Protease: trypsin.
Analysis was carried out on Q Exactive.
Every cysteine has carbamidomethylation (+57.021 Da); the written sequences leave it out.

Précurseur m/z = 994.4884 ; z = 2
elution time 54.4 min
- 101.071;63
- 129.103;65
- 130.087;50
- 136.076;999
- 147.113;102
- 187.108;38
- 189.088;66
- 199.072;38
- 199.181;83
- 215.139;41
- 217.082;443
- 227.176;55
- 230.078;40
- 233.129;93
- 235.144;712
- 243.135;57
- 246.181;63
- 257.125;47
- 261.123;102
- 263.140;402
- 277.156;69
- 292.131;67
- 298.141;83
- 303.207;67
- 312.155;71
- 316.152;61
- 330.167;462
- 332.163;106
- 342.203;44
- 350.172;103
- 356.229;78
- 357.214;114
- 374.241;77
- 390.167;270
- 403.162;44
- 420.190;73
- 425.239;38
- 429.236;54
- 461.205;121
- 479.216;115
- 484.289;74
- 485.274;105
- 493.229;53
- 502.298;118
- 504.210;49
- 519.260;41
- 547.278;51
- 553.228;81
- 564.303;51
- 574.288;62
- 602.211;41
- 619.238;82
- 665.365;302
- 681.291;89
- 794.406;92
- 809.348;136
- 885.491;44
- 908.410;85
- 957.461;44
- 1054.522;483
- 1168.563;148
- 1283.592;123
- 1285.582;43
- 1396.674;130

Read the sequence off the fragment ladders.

A precursor at m/z 994.4884 with charge 2+ means a neutral mass of 1986.962 Da.

Series: y; read from: C-terminus; start: water plus a proton (19.018):
y1 147.113: +128.095 = K
y2 246.181: +99.068 = V
y3 374.241: +128.060 = Q
y4 502.298: +128.057 = Q
y5 665.365: +163.067 = Y
y6 794.406: +129.041 = E
y7 957.461: +163.055 = Y
y8 1054.522: +97.061 = P
y9 1168.563: +114.041 = N
y10 1283.592: +115.029 = D
y11 1396.674: +113.082 = L/I
Remaining mass between the last y ion and MH+: 591.30 = a stretch that the mass alone does not identify

Take a proton (1.007) as the start and read the b series from the N-terminus:
b2 263.140: +262.133 = a mass that would fit V + Y
b3 350.172: +87.032 = S
b4 479.216: +129.044 = E

Given the precursor mass, the b ion at 479.216 and the y ion at 1396.674 break bonds that are 113.09 apart: L/I

That gives [gap 262.133]SELLDNPYEYQQVK; these steps do not settle the rest. L = Leu or Ile.

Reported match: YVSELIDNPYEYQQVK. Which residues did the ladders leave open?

YV accounts for the 262.133 gap (calc. 262.132).
Its calculated mass is 1986.957 Da, and the precursor gives 1986.962.

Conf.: 99%
Assigned peaks: [(147.113, "y1"), (246.181, "y2"), (374.241, "y3"), (502.298, "y4"), (665.365, "y5"), (794.406, "y6"), (957.461, "y7"), (1054.522, "y8"), (1168.563, "y9"), (1283.592, "y10"), (1396.674, "y11"), (263.140, "b2"), (350.172, "b3"), (479.216, "b4"), (129.103, "y1-H2O"), (130.087, "y1-NH3"), (356.229, "y3-H2O"), (357.214, "y3-NH3"), (484.289, "y4-H2O"), (485.274, "y4-NH3"), (332.163, "b3-H2O"), (461.205, "b4-H2O"), (574.288, "b5-H2O"), (235.144, "a2"), (187.108, "internal VS"), (189.088, "internal SE-CO"), (199.072, "internal SE-H2O"), (199.181, "internal LI-CO"), (215.139, "internal EL-CO"), (217.082, "internal SE"), (227.176, "internal LI"), (230.078, "internal DN"), (233.129, "internal PY-CO"), (243.135, "internal EL"), (257.125, "internal QQ"), (261.123, "internal PY"), (292.131, "internal YQ"), (298.141, "internal VSE-H2O"), (312.155, "internal SEL-H2O"), (316.152, "internal VSE"), (330.167, "internal SEL"), (342.203, "internal LID"), (390.167, "internal PYE"), (420.190, "internal YQQ"), (429.236, "internal VSEL"), (504.210, "internal NPYE"), (519.260, "internal YQQV"), (553.228, "internal PYEY"), (681.291, "internal PYEYQ"), (809.348, "internal PYEYQQ"), (101.071, "Imm-Q"), (136.076, "Imm-Y")]